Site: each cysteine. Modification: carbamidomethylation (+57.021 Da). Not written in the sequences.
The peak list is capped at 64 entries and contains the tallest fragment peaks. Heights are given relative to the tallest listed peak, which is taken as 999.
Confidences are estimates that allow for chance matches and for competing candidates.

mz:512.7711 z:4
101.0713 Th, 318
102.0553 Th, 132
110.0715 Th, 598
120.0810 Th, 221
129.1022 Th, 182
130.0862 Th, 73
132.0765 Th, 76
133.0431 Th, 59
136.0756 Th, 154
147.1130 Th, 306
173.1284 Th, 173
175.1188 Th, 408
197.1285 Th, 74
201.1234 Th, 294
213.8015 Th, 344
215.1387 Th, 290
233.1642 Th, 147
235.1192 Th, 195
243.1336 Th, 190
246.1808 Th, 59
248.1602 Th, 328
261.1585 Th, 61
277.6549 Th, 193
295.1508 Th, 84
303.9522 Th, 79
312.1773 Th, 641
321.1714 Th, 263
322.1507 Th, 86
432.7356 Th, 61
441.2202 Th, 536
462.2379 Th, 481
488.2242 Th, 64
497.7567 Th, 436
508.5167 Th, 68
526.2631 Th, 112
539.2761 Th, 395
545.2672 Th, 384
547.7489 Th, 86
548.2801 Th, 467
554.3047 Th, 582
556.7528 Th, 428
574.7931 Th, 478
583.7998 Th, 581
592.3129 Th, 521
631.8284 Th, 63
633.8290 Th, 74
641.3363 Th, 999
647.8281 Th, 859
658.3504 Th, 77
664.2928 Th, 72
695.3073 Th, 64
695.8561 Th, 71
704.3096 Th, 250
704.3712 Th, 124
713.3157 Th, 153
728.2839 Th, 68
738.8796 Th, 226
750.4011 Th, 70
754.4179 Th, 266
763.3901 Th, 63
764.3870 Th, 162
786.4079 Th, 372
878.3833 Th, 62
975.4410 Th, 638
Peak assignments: Imm-Q (101.0713), Imm-E (102.0553), Imm-H (110.0715), b2-NH3^2+ (120.0810), LS-CO internal (173.1284), y1 (175.1188), LS internal (201.1234), LE-CO internal (215.1387), LE internal (243.1336), y4^2+ (277.6549), y2-NH3 (295.1508), y2 (312.1773), y5^2+ (321.1714), y7-H2O^2+ (432.7356), y3 (441.2202), b8^2+ (462.2379), b9^2+ (497.7567), prec-NH3^4+ (508.5167), b10-H2O^2+ (539.2761), b5 (545.2672), b10^2+ (548.2801), y4 (554.3047), b11-H2O^2+ (574.7931), b11^2+ (583.7998), y11^2+ (631.8284), y5 (641.3363), b12^2+ (647.8281), b6 (658.3504), y12^2+ (695.8561), b13^2+ (704.3712), b14-H2O^2+ (738.8796), y6 (754.4179), b7 (786.4079)
Suggested sequence: RVSSDLQHATAQLSLEHR [0.99]
Modifications: none; Molecular formula: C85H142N30O29; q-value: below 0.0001; Protein match: ETS domain-containing transcription factor ERF (Erf, P70459); Species: Mus musculus; Observed mass: 2047.055 Da; Residues whose order the peaks leave open: R1-D5

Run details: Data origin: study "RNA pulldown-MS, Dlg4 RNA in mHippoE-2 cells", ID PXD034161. This sample is of Mus musculus origin. Digested with trypsin. The experiment used Q Exactive HF as its mass spectrometer.